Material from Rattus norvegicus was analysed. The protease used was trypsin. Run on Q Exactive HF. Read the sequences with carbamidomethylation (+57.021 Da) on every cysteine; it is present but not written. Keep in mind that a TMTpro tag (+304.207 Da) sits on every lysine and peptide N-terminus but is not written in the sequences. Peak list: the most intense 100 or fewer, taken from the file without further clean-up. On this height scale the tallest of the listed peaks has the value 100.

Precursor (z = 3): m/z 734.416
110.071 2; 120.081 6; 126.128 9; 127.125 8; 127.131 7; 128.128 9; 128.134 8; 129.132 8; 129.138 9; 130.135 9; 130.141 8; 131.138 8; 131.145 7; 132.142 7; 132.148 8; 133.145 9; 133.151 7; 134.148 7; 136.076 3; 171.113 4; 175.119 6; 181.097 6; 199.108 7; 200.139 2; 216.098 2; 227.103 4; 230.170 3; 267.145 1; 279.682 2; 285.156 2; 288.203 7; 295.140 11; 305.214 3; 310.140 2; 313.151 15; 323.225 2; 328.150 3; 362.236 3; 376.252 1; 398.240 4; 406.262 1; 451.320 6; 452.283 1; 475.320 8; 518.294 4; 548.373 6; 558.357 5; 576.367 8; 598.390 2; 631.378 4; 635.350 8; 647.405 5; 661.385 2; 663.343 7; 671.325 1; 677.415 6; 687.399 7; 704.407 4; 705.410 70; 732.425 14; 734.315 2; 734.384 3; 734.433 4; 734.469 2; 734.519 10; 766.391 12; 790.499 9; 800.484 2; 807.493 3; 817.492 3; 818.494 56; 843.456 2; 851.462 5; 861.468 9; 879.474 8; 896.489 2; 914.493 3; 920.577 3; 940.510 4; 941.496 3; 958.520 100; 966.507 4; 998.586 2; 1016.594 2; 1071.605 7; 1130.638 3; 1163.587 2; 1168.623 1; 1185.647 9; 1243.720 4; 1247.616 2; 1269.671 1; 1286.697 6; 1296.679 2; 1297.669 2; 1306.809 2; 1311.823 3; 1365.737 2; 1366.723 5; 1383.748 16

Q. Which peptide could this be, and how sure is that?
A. GLTEIPTNLPETITEIR
Estimated confidence: 99%

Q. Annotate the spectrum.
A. 126.13 tag reporter, 127.13 tag reporter, 127.13 tag reporter, 128.13 tag reporter, 128.13 tag reporter, 129.13 tag reporter, 129.14 tag reporter, 130.14 tag reporter, 130.14 tag reporter, 131.14 tag reporter, 131.15 tag reporter, 132.14 tag reporter, 132.15 tag reporter, 133.15 tag reporter, 133.15 tag reporter, 134.15 tag reporter, 171.11 int(PT-CO), 175.12 y1, 181.10 int(PT-H2O), 199.11 int(PT), 216.10 int(TN), 227.10 int(PE), 288.20 y2, 295.14 int(PTN-H2O), 305.21 cleaved tag, 310.14 int(PET-H2O), 313.15 int(PTN), 328.15 int(PET), 362.24 b1, 475.32 b2, 518.29 y4, 548.37 a3, 558.36 b3-H2O, 576.37 b3, 631.38 y5, 671.33 int(PETITE), 677.42 a4, 687.40 b4-H2O, 705.41 b4, 732.43 y6, 790.50 a5, 800.48 b5-H2O, 818.49 b5, 843.46 y7-H2O, 861.47 y7, 940.51 y8-H2O, 941.50 y8-NH3, 958.52 y8, 998.59 b7-H2O, 1016.59 b7, 1071.61 y9, 1130.64 b8, 1168.62 y10-NH3, 1185.65 y10, 1243.72 b9, 1269.67 y11-NH3, 1286.70 y11, 1365.74 y12-H2O, 1366.72 y12-NH3, 1383.75 y12

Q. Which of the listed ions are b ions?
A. b1, b2, b3, b4, b5, b7, b8 and b9.

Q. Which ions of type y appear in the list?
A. y1, y2, y4, y5, y6, y7, y8, y9, y10, y11 and y12.

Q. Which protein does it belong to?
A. Slit homolog 2 protein (Slit2, Q9WVC1), residues 294 to 310.